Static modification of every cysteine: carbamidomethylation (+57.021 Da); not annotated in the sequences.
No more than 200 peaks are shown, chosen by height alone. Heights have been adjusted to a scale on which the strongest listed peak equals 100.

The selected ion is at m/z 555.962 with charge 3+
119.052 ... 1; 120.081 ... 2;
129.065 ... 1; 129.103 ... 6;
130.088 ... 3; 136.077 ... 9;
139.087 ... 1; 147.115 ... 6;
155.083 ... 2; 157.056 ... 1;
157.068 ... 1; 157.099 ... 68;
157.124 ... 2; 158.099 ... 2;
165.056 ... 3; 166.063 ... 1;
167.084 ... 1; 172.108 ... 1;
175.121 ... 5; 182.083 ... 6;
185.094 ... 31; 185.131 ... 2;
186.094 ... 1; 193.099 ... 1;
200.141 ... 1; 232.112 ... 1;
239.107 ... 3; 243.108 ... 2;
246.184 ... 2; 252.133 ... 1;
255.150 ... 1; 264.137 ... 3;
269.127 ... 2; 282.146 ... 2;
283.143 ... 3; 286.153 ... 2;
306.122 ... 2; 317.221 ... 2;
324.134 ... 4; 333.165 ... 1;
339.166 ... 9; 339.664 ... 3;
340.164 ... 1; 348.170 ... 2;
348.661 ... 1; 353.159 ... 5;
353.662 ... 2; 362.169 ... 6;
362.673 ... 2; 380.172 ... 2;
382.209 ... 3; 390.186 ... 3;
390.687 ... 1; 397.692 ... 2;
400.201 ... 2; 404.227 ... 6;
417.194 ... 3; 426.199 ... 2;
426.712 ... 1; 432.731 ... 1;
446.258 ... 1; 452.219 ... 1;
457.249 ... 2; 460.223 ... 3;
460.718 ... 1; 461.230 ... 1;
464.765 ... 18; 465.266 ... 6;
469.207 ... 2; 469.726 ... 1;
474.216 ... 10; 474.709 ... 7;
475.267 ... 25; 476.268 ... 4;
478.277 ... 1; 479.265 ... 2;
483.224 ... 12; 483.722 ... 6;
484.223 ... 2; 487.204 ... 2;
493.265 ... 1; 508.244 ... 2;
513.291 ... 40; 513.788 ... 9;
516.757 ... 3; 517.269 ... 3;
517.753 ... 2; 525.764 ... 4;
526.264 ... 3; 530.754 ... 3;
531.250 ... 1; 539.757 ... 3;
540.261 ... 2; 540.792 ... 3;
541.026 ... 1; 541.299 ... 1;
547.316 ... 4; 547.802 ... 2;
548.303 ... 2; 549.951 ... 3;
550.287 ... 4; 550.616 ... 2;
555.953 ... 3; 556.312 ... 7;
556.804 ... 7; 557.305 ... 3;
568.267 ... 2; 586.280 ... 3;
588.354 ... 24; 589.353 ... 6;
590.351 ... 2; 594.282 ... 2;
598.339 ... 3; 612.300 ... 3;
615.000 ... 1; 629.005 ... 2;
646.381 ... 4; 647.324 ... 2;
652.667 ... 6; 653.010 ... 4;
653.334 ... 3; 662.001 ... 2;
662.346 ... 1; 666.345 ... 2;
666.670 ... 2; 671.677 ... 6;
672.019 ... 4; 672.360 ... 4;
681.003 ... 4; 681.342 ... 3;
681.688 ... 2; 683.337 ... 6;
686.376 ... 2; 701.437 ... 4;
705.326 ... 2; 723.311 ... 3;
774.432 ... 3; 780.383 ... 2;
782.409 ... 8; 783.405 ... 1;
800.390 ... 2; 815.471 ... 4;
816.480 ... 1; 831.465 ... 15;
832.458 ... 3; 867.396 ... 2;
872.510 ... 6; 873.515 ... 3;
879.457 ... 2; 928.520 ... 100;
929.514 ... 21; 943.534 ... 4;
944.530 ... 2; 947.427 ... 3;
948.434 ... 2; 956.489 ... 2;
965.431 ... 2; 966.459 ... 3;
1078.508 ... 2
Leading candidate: EGHYVHAGNIIATQR (0.99)
Calculated mass: 1664.8383 Da
Explained intensity: 28%
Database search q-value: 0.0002
Species: Homo sapiens
Neutral mass: 1664.864 Da
Residues whose order the peaks leave open: E1-H3, T13-Q14
Marked peaks: imm(Y) 136.08; y1 175.12; y2-NH3 286.15; b3-H2O 306.12; b3 324.13; b6-H2O++ 353.16; b6-H2O++ isotope 353.66; b6++ 362.17; b6++ isotope 362.67; internal-HAGN 380.17; b7++ 397.69; internal-HYV 400.20; y3 404.23; b8-H2O++ 417.19; b8++ 426.20; y4-H2O 457.25; b9-H2O++ 474.22; b9-NH3++ 474.71; y4 475.27; y4 isotope 476.27; b9++ 483.22; b9++ isotope 483.72; b9++ 2nd isotope 484.22; b4 487.20; b10-H2O++ 530.75; b10++ 539.76; b10++ isotope 540.26; y10++ 540.79; precursor-H2O+++ 549.95; precursor-NH3+++ 550.29; precursor-NH3+++ isotope 550.62; b5-H2O 568.27; y5 588.35; y5 isotope 589.35; y5 2nd isotope 590.35; y6 701.44; b6-H2O 705.33; b6 723.31; y7 815.47; y7 isotope 816.48; y8 872.51; y8 isotope 873.52; y9 943.53; y9 isotope 944.53; b9-H2O 947.43; b9-H2O isotope 948.43; b9 965.43; b10 1078.51

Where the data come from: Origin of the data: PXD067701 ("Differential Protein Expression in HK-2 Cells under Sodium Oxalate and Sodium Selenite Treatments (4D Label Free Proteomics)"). The origin of the sample is Homo sapiens. The sample: strain: HK-2; material: cells. Proteins were cut into peptides with trypsin. Spectra were recorded on Q Exactive using HCD fragmentation.